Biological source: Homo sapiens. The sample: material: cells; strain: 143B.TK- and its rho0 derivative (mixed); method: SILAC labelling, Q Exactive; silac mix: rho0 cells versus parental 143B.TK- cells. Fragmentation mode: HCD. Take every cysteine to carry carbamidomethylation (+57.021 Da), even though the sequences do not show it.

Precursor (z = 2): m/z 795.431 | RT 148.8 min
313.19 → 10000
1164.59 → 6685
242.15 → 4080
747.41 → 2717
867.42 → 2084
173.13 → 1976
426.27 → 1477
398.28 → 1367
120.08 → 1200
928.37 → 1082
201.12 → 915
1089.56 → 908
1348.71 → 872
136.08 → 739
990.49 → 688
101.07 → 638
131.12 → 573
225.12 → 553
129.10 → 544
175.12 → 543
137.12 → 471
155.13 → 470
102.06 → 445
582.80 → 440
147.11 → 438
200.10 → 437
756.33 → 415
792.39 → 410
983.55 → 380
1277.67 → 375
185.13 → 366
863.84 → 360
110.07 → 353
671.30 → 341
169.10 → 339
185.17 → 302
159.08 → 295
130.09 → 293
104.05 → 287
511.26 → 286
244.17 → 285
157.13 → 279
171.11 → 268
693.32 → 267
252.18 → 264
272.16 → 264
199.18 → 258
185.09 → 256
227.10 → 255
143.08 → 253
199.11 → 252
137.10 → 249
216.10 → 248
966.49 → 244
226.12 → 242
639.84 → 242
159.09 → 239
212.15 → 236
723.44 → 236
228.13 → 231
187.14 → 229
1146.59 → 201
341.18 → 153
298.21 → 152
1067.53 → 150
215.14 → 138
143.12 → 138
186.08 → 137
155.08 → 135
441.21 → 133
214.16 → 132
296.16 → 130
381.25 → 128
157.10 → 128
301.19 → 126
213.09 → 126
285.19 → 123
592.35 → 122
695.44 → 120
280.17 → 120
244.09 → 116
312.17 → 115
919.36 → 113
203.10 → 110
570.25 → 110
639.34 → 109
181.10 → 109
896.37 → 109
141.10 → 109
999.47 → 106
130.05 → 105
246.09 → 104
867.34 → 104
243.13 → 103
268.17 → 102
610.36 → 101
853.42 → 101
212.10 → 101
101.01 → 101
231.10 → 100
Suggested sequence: IQALPTVPVTEEHVG (99%)
Mods: none
Calculated mass: 1588.8461 Da
Measured neutral mass: 1588.847 Da
What each peak is: 101.07: immonium Q, 102.06: immonium E, 110.07: immonium H, 157.10: y2-H2O+, 157.13: int AL-CO, 171.11: int PT-CO, 173.13: int TV-CO, 181.10: int PT-H2O, 185.13: int AL, 199.11: int PT, 200.10: int QA, 201.12: int TV, 203.10: int TE-CO, 213.09: int TE-H2O, 214.16: a2+, 225.12: b2-NH3+, 231.10: int TE, 242.15: b2+, 285.19: a3+, 296.16: b3-NH3+, 312.17: y3+, 313.19: b3+, 398.28: a4+, 426.27: b4+, 441.21: y4+, 570.25: y5+, 582.80: y11++, 639.34: y12++, 671.30: y6+, 693.32: int PVTEEH, 723.44: b7+, 867.42: y8+, 966.49: y9+, 1067.53: y10+, 1146.59: y11-H2O+, 1164.59: y11+, 1277.67: y12+, 1348.71: y13+